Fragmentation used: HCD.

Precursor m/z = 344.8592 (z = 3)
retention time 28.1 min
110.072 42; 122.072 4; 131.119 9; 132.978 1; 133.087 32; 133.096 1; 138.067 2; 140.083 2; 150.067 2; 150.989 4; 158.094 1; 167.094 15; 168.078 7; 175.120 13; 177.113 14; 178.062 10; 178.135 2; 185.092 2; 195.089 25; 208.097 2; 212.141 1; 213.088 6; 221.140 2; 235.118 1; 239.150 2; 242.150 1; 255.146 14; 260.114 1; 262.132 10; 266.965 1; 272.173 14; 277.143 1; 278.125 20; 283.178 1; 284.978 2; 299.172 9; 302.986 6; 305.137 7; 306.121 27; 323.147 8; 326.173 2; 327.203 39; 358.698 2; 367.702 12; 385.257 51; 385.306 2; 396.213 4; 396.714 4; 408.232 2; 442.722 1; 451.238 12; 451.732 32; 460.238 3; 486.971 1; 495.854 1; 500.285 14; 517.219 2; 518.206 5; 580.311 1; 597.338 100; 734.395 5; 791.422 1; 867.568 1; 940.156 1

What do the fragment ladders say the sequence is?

Taking the precursor at m/z 344.8592 with its charge of 3+, we get a neutral mass of 1031.556 Da.

From the C-terminus, the y series, with water plus one proton (19.018) as its origin:
y1 175.120: +156.102 = R
y2 272.173: +97.053 = P
y3 385.257: +113.084 = L/I
y4 500.285: +115.028 = D
y5 597.338: +97.053 = P
y6 734.395: +137.057 = H
y7 791.422: +57.027 = G
Beyond the last y ion, up to the whole peptide (MH+): 241.14 = a gap that may be L/I + Q (this step gives no order)

b-ion ladder, read starting at the N-terminus, from a single proton (1.007):
b2 242.150: +241.143 = a gap that may be L/I + Q (this step gives no order)
b3 299.172: +57.022 = G

That gives <241.143>GHPDLPR; these steps do not settle the rest. Any L could be I.

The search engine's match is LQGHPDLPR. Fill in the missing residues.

LQ accounts for the 241.143 gap (calc. 241.143).
The whole peptide comes to 1031.551 Da, against 1031.556 measured.

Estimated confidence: 0.99
Peaks accounted for: immonium H 110.072, y1-NH3+ 158.094, int GH-CO 167.094, y1+ 175.120, int PD-CO 185.092, int GH 195.089, int PD 213.088, int HP 235.118, b2+ 242.150, y2-NH3+ 255.146, y2+ 272.173, b3+ 299.172, int QGH 323.147, int PDL 326.173, y6-H2O++ 358.698, y6++ 367.702, y3+ 385.257, y7++ 396.213, y8-H2O++ 451.238, y8-NH3++ 451.732, y8++ 460.238, y4+ 500.285, y5-NH3+ 580.311, y5+ 597.338, y6+ 734.395, y7+ 791.422